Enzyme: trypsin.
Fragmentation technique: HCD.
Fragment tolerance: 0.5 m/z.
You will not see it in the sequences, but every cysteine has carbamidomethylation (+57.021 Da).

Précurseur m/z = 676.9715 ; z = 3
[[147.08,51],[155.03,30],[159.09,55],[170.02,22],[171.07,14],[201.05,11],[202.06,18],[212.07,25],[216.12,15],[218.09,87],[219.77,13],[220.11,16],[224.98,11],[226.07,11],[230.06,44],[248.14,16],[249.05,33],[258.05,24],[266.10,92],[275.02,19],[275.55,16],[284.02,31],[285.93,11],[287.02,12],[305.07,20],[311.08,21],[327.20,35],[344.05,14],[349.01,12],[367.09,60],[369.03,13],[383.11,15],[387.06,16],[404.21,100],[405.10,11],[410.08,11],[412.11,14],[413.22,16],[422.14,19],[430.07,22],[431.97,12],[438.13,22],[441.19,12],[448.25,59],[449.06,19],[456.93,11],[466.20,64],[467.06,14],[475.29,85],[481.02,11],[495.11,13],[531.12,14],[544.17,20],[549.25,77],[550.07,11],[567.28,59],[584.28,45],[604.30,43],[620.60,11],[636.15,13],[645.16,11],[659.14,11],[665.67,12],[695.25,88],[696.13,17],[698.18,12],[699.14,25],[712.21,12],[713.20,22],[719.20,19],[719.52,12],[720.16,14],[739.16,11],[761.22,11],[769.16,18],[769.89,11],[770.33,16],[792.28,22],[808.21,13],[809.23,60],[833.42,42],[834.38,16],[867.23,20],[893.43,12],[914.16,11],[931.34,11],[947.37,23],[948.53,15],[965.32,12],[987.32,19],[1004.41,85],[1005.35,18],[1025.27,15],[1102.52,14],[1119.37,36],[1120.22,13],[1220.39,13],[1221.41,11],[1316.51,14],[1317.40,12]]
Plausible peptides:
  HQTVTQNTN(deam)GNNDEAWAK (90%)
  HQTVTQNTNGN(deam)NDEAWAK (5%)
Too few site-determining ions to place the modification firmly.
Monoisotopic mass: 2027.8933 Da
Error: -0.3 ppm
Intensity explained: 58%
Cleavages seen: 16 of 17
Precursor neutral mass: 2027.893 Da
Peak labels, assuming the first:
| m/z | ion |
|---|---|
| 147.08 | y1 |
| 218.09 | y2 |
| 404.21 | y3 |
| 475.29 | y4 |
| 604.30 | y5 |
| 719.20 | y6 |
| 833.42 | y7 |
| 947.37 | y8 |
| 1004.41 | y9 |
| 1119.37 | y10 |
| 1220.39 | y11 |
| 266.10 | b2 |
| 367.09 | b3 |
| 466.20 | b4 |
| 567.28 | b5 |
| 284.02 | b5 2+ |
| 695.25 | b6 |
| 809.23 | b7 |
| 713.20 | b13 2+ |
| 201.05 | y2-NH3 |
| 249.05 | b2-NH3 |
| 448.25 | b4-H2O |
| 549.25 | b5-H2O |
| 893.43 | b8-NH3 |
| 159.09 | Imm-W |
| 405.10 | y3 isotope |
| 449.06 | b4-H2O isotope |
| 467.06 | b4 isotope |
| 550.07 | b5-H2O isotope |
| 696.13 | b6 isotope |
| 834.38 | y7 isotope |
| 948.53 | y8 isotope |
| 1005.35 | y9 isotope |
| 1120.22 | y10 isotope |
| 1221.41 | y11 isotope |